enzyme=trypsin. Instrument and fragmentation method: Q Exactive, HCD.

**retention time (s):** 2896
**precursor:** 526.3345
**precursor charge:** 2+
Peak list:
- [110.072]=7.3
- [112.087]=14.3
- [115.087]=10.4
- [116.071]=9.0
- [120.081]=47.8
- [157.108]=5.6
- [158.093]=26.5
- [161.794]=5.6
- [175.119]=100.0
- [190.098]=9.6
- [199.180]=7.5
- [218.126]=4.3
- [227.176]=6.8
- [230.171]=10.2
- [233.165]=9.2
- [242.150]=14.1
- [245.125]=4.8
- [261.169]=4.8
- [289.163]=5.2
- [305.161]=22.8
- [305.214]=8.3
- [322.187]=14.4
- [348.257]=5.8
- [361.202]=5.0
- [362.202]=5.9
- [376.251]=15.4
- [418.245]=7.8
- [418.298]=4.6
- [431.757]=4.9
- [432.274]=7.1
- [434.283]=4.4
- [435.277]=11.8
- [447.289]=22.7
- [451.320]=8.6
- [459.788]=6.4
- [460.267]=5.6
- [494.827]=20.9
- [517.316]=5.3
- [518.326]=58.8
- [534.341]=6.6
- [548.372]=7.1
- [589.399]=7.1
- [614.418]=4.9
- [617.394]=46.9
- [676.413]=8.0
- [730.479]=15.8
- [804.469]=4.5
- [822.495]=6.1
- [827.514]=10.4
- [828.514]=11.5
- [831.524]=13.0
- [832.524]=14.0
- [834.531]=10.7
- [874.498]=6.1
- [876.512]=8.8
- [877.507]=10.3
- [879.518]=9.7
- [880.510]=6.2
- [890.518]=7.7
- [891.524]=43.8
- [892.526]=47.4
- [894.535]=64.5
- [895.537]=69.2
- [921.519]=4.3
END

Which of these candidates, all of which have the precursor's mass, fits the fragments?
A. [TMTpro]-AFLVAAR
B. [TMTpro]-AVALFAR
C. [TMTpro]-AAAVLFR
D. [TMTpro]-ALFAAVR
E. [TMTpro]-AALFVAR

Final answer: C, [TMTpro]-AAAVLFR.

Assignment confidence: 99%
Fragment ions:
112.087 → imm(R-17)
120.081 → imm(F)
157.108 → y1-18
158.093 → y1-17
175.119 → y1
242.150 → AAV internal
305.161 → y2-17
305.214 → whole tag
322.187 → y2
348.257 → a1
376.251 → b1
418.245 → y3-17
447.289 → b2
517.316 → y4-17
518.326 → b3
534.341 → y4
589.399 → a4
617.394 → b4
676.413 → y6
730.479 → b5